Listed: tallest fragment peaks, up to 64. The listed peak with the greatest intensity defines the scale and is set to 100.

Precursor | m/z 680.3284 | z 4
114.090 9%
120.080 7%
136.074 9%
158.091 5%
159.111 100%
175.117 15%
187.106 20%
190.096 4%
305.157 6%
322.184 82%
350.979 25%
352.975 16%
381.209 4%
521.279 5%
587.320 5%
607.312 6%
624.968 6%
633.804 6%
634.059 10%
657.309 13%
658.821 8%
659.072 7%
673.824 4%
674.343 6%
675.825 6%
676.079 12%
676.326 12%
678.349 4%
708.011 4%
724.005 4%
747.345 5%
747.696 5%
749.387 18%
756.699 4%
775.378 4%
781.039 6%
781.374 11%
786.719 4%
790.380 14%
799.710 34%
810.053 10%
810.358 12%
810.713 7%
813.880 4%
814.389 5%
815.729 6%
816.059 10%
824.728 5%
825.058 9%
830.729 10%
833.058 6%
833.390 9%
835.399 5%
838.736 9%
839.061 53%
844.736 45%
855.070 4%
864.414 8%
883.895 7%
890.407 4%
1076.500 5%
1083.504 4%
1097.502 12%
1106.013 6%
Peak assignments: 175.117 (y1 +R); 322.184 (y2 +F); 607.312 (y5 +GVE); 678.349 (y6 +A); 749.387 (y7 +A); 864.414 (y8 +D); 673.824 (y11++ +YYR); 786.719 (y19+++); 815.729 (y20+++ +S); 844.736 (y21+++ +S); 633.804 (y21++++); 187.106 (b2 +SV); 657.309 (b16+++); 756.699 (b20+++); 799.710 (b21+++ +E); 158.091 (y1-NH3); 305.157 (y2-NH3); 1076.500 (b19-NH3++); 159.111 (a2); 675.825 (precursor-H2O++++); 120.080 (imm F); 136.074 (imm Y); 634.059 (y21++++ M+1); 676.079 (precursor-H2O++++ M+1); 676.326 (precursor-H2O++++ M+2); 816.059 (y20+++ M+1)
Likeliest peptide: SVSSGYNFRFARYYRDAAGVEFR 99%
Monoisotopic mass: 2717.3099 Da | Intensity explained: 58% | From protein: P2X purinoceptor 5 (P2RX5, Q93086) | Protein positions: 288-310 | Precursor neutral mass: 2717.284 Da | Order not fixed by the main ion series: S1-V2, G5-R12, Y13-R15, G19-V20

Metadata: The sample under study is from Homo sapiens. The protein sample was treated with trypsin for digestion. Fragmented using HCD.